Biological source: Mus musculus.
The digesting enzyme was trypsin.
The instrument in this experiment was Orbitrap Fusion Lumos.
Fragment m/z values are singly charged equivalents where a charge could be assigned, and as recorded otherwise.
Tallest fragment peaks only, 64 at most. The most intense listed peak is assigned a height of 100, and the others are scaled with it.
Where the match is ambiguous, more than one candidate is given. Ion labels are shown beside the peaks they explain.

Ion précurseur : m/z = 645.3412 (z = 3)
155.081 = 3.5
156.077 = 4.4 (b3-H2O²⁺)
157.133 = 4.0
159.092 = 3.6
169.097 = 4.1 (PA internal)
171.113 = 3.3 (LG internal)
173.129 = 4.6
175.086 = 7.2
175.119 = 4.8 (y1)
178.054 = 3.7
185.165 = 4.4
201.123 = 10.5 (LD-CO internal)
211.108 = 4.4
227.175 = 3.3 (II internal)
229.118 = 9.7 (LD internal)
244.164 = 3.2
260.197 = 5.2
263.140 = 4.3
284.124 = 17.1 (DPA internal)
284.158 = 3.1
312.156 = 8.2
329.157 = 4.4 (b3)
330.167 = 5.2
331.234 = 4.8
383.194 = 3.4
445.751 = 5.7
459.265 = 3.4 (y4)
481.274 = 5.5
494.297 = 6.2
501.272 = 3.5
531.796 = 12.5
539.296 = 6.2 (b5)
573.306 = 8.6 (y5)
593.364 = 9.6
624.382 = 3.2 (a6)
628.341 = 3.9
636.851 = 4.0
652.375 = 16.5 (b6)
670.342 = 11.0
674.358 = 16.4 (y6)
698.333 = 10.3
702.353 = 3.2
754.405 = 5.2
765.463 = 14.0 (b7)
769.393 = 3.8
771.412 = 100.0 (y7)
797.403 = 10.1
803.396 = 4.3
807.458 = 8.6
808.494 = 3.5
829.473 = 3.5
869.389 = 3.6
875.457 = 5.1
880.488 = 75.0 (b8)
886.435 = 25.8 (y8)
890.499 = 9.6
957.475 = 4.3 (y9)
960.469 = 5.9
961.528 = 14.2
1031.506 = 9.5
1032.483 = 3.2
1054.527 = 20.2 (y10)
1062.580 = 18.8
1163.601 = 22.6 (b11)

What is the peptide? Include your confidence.
GDRPIILDPADPTNNLGR
Probability correct: 0.99

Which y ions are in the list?
y1, y4, y5, y6, y7, y8, y9 and y10.

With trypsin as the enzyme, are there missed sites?
No missed sites.

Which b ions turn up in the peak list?
b3, b5, b6, b7, b8 and b11.

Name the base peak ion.
Ion: y7. m/z: 771.412. Corresponds to the last 7 residues (PTNNLGR), charge 1+.